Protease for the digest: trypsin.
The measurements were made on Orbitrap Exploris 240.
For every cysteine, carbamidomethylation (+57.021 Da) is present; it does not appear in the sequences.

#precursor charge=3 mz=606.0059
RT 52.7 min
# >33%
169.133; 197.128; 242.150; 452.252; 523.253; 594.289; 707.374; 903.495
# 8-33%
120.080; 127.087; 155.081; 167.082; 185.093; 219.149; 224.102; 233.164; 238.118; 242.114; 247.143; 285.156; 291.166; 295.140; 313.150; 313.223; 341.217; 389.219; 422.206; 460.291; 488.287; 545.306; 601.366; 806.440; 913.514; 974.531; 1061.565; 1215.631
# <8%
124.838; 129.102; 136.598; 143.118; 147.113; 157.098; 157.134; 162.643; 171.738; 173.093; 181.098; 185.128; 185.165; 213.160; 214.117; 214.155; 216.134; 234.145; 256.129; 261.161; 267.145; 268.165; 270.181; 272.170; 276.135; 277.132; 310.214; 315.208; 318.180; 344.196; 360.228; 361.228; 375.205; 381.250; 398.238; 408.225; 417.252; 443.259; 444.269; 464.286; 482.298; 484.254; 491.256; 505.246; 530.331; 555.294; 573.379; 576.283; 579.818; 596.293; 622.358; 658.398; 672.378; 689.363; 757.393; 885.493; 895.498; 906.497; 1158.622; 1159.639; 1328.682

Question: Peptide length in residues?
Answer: The peptide has 19 residues.

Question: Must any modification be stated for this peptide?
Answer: None.

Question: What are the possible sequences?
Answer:
1. AGIVFIGPSAPVIATMGSK, 99%

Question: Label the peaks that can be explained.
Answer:
mz,ion
147.113,y1
234.145,y2
291.166,y3
422.206,y4
523.253,y5
594.289,y6
707.374,y7
806.440,y8
903.495,y9
452.252,y9^2
974.531,y10
1061.565,y11
1158.622,y12
579.818,y12^2
1215.631,y13
242.150,b3
341.217,b4
488.287,b5
601.366,b6
658.398,b7
913.514,b10
129.102,y1-H2O
216.134,y2-H2O
505.246,y5-H2O
576.283,y6-H2O
689.363,y7-H2O
885.493,y9-H2O
895.498,b10-H2O
214.155,a3
313.223,a4
460.291,a5
573.379,a6
127.087,internal GP-CO
155.081,internal GP
157.098,internal PS-CO
157.134,internal IA-CO
167.082,internal PS-H2O
169.133,internal PV-CO
173.093,internal AT
185.093,internal PS
185.128,internal IA
185.165,internal IV-CO
197.128,internal PV
213.160,internal IV
219.149,internal VF-CO
224.102,internal GPS-H2O
233.164,internal FI-CO
238.118,internal PSA-H2O
242.114,internal GPS
247.143,internal VF
256.129,internal PSA
261.161,internal FI
268.165,internal IGP
270.181,internal GIV
310.214,internal PVI
313.150,internal GPSA
318.180,internal FIG
360.228,internal IVF
381.250,internal APVI
417.252,internal GIVF
482.298,internal PVIAT
120.080,immonium F

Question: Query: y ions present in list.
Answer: y1, y2, y3, y4, y5, y6, y7, y8, y9, y10, y11, y12 and y13.